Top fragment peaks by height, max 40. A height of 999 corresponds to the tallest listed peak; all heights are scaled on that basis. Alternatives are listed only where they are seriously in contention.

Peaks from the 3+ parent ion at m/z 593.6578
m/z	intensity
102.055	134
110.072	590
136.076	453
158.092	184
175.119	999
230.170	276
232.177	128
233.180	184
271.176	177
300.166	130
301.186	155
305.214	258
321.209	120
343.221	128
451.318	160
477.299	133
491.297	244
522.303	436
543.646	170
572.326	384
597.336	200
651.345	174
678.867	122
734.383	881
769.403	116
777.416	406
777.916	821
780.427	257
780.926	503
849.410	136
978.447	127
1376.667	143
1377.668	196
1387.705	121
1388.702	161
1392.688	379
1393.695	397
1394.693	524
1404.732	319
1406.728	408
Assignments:
102.055  immonium E
136.076  immonium Y
158.092  y1-NH3
175.119  y1
271.176  y2-NH3
305.214  cleaved tag
491.297  b3 2+
522.303  y4
572.326  parent-CH4SO 3+
651.345  y5
734.383  y6-CH4SO
849.410  y7-CH4SO
978.447  y8-CH4SO
Plausible peptides:
  [TMTpro]-K[TMTpro]EDM[Oxidation]EYALR (prob. 99%)
Mods: a TMTpro tag on the N-terminus, a TMTpro tag on K1 and oxidation on M4
Molecular formula: C65[13C]14H129N15[15N]4O24S
Monoisotopic mass: 1777.9530 Da
Precursor error: -0.8 ppm
Bonds covered: 4 of 8
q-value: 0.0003
Residues the ladder does not order: K1-D3, Y6-L8

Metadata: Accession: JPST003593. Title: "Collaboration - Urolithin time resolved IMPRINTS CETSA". In terms of species, the sample is from Homo sapiens. Time-resolved IMPRINTS-CETSA was used to profile changes in protein thermal stability and abundance in HEK293 cells treated with urolithin. Cells from three biological replicates treated with DMSO or urolithin for 30 min, 2 h, 6 h and 12 h were heated and multiplexed with TMT16 labels, and each multiplex was fractionated before LC-MS. Experimental condition: strain: HEK293; material: cells; fraction: 8. Digestion protease: trypsin. The instrument in this experiment was Q Exactive; ions were fragmented by HCD.